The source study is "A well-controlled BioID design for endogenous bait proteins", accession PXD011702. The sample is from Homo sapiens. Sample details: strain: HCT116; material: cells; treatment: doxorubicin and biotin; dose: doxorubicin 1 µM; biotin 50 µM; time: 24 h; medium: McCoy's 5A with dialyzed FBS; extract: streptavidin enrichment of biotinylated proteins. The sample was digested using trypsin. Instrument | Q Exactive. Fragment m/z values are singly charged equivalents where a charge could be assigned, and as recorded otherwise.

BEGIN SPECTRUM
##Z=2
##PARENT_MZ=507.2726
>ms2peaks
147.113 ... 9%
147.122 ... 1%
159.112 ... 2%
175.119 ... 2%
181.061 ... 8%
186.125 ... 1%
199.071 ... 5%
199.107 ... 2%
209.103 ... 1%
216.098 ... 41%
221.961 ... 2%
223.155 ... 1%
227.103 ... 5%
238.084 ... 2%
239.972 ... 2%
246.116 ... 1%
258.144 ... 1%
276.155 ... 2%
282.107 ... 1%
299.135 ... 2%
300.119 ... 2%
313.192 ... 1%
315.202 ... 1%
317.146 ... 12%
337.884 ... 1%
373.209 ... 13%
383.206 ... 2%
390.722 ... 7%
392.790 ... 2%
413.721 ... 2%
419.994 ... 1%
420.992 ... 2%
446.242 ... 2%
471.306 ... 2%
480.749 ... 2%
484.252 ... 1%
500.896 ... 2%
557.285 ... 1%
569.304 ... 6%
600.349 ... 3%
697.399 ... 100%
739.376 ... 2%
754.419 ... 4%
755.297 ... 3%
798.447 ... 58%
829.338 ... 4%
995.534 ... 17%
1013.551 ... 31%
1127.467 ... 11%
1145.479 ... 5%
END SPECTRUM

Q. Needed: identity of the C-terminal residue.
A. K = lysine.

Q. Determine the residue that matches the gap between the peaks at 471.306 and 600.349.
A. Subtraction gives 129.043, which matches the residue mass of glutamate (E) (129.043).

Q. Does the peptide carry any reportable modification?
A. None to report.

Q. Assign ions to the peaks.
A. 147.113 (y1) | 199.071 (b2-NH3) | 199.107 (TP internal) | 216.098 (b2) | 227.103 (PE internal) | 299.135 (b3-H2O) | 300.119 (b3-NH3) | 315.202 (y3) | 317.146 (b3) | 383.206 (PER internal) | 390.722 (y7-H2O++) | 471.306 (y4) | 484.252 (TPER internal) | 600.349 (y5) | 697.399 (y6) | 798.447 (y7)

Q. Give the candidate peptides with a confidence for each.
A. SQTPERPAK
Chance of being right: 99%
Could also be: none

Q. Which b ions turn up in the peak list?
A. b2 and b3.

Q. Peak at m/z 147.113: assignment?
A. m/z 147.113: y1, the last residue (K), charge 1+.

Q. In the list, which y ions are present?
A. y1, y3, y4, y5, y6 and y7.